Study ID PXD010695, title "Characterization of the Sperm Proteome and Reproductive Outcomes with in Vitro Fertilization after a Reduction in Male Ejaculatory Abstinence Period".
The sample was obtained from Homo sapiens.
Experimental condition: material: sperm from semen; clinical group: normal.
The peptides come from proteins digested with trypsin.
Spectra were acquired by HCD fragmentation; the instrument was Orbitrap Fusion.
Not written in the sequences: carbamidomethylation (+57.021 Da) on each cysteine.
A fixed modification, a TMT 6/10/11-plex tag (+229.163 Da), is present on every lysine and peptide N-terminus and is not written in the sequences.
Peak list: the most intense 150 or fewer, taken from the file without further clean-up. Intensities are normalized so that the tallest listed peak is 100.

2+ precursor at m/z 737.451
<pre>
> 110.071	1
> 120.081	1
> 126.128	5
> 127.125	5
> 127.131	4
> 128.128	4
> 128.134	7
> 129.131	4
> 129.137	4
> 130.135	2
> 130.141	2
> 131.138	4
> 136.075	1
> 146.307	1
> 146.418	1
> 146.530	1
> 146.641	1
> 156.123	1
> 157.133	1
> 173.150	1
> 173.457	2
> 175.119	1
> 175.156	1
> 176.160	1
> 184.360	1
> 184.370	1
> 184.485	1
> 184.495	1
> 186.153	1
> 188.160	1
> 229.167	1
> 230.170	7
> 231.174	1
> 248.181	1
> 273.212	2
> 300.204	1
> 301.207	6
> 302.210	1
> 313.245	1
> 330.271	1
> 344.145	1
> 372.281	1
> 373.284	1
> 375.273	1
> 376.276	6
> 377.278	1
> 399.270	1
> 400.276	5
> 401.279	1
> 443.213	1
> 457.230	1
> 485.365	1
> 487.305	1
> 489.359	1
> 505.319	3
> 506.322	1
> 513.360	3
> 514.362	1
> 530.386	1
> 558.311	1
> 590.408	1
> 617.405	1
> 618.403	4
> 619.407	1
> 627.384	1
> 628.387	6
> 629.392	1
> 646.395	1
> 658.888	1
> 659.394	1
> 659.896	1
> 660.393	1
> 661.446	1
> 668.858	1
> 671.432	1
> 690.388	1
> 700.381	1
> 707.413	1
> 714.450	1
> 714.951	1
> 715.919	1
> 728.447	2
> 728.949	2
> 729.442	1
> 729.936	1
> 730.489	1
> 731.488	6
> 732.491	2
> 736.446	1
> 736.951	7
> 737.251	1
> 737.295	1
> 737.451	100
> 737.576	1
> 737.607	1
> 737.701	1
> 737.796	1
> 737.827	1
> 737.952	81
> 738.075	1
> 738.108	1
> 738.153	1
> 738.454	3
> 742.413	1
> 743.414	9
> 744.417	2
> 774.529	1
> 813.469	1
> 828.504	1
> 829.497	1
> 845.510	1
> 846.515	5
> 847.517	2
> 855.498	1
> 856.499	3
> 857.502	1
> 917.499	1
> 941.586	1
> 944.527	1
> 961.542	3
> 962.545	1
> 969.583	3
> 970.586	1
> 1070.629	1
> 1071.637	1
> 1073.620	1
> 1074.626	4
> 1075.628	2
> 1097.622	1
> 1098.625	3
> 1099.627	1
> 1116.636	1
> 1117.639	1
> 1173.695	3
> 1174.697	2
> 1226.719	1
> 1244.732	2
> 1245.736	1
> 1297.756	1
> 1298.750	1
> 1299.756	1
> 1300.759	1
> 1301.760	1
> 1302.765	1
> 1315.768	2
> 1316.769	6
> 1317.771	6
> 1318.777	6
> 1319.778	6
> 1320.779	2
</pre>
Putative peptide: AVLDDILEK
P(correct): 0.99
PTMs: only the fixed ones; Explained intensity: 63%; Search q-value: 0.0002; From protein: Dynein axonemal heavy chain 17 (DNAH17, Q9UFH2); Location: 4199-4207; Taxon: Homo sapiens; Measured neutral mass: 1472.887 Da; Order taken from the database: none
Peak identities:
  126.128 reporter
  127.125 reporter
  127.131 reporter
  128.128 reporter
  128.134 reporter
  129.131 reporter
  129.137 reporter
  130.135 reporter
  130.141 reporter
  131.138 reporter
  230.170 intact tag
  231.174 intact tag iso1
  273.212 a(1)
  301.207 b(1)
  302.210 b(1) iso1
  344.145 int. LDD
  372.281 a(2)
  373.284 a(2) iso1
  376.276 y(1)
  377.278 y(1) iso1
  400.276 b(2)
  401.279 b(2) iso1
  443.213 int. VLDD
  457.230 int. LDDI
  485.365 a(3)
  487.305 y(2)-H2O
  505.319 y(2)
  506.322 y(2) iso1
  513.360 b(3)
  514.362 b(3) iso1
  618.403 y(3)
  619.407 y(3) iso1
  628.387 b(4)
  629.392 b(4) iso1
  728.447 prec-H2O^2
  728.949 prec-H2O^2 iso1
  731.488 y(4)
  732.491 y(4) iso1
  737.451 prec^2
  743.414 b(5)
  744.417 b(5) iso1
  828.504 y(5)-H2O
  846.515 y(5)
  847.517 y(5) iso1
  856.499 b(6)
  857.502 b(6) iso1
  941.586 a(7)
  961.542 y(6)
  962.545 y(6) iso1
  969.583 b(7)
  970.586 b(7) iso1
  1070.629 a(8)
  1071.637 a(8) iso1
  1074.626 y(7)
  1075.628 y(7) iso1
  1098.625 b(8)
  1099.627 b(8) iso1
  1173.695 y(8)
  1174.697 y(8) iso1